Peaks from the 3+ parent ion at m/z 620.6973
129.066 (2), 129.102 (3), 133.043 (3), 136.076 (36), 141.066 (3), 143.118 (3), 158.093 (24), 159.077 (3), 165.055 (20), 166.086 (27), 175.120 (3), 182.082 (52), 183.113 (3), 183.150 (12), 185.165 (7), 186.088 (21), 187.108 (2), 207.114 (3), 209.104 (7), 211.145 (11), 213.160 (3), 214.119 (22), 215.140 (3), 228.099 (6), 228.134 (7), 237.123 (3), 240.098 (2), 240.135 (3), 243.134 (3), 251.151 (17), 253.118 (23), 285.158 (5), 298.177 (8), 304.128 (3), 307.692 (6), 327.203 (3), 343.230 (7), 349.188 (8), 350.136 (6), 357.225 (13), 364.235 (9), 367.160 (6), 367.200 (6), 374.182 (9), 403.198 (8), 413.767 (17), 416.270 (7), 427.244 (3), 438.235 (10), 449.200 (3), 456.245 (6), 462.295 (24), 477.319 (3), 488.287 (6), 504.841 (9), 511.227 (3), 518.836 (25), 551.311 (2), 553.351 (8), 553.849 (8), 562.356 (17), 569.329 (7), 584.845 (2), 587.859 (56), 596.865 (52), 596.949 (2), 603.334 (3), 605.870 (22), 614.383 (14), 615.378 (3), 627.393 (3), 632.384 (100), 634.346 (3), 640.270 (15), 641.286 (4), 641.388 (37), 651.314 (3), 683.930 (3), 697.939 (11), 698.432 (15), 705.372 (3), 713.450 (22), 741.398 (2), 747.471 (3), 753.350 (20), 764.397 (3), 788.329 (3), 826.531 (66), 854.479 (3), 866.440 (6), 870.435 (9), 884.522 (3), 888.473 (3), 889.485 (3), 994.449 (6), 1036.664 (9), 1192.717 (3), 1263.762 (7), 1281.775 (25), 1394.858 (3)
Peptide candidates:
1. LHILHVLPISSAIVNAY	0.99
Mods: none; Formula: C88H142N22O22; Intensity explained: 70%; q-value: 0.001; Protein match: Universal stress protein (GPY51_08175, A0A6L9JL18); Species: Photorhabdus laumondii; Peptide ends: one end was not made by the enzyme; Residues whose order the peaks leave open: L1-H2
Ion assignments:
ion	m/z
immonium Y	136.076
int. SA-18	141.066
int. NA-28	158.093
int. SA	159.077
y1	182.082
int. LP-28	183.150
int. VL-28	185.165
int. NA	186.088
int. LP	211.145
int. VL	213.160
int. VN	214.119
b2	251.151
y2	253.118
int. VNA	285.158
int. PIS	298.177
b5^2	307.692
int. IVN	327.203
y3-17	350.136
b6^2	357.225
b3	364.235
y3	367.160
b7^2	413.767
y4-17	449.200
int. PISSA	456.245
b8^2	462.295
b4	477.319
b9^2	518.836
b10-18^2	553.351
b10-18^2 M+1	553.849
b10^2	562.356
int. PISSAI	569.329
b11-18^2	596.865
b11^2	605.870
b5	614.383
b5 M+1	615.378
b12-18^2	632.384
b12^2	641.388
b13^2	697.939
b13^2 M+1	698.432
b6	713.450
b14^2	747.471
b7	826.531
b9	1036.664
b11-18	1192.717
b12-18	1263.762
b12	1281.775
b13	1394.858

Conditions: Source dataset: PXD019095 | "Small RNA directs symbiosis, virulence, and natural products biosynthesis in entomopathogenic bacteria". The material is from Photorhabdus laumondii. Protein digestion was performed with trypsin. What were the spectra measured on? Q Exactive.